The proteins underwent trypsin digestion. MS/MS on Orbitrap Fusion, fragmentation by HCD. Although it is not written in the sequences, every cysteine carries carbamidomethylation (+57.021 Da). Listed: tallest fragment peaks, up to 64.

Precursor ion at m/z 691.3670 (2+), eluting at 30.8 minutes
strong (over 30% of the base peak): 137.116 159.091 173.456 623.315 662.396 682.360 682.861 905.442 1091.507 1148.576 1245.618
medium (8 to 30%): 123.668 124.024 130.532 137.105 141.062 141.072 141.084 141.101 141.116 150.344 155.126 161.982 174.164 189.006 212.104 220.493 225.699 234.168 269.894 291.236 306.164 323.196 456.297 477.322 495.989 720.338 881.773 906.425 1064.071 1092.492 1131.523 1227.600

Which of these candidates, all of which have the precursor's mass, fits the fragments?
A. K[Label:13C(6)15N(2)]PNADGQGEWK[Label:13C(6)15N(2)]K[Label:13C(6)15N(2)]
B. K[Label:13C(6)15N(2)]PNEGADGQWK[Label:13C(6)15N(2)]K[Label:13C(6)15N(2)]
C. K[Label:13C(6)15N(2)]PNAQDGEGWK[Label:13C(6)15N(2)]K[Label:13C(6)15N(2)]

It's B: K[Label:13C(6)15N(2)]PNEGADGQWK[Label:13C(6)15N(2)]K[Label:13C(6)15N(2)].

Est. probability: 0.99
Ion assignments: 137.116 (y1-H2O), 155.126 (y1), 159.091 (imm W), 212.104 (int(PN)), 234.168 (b2), 291.236 (y2), 323.196 (int(WK[Label:13C(6)15N(2)])), 477.322 (y3), 623.315 (y11++), 662.396 (y5), 682.360 (prec-H2O++), 682.861 (prec-NH3++), 720.338 (b7), 1091.507 (b10), 1131.523 (y10-NH3), 1148.576 (y10), 1227.600 (b11), 1245.618 (y11)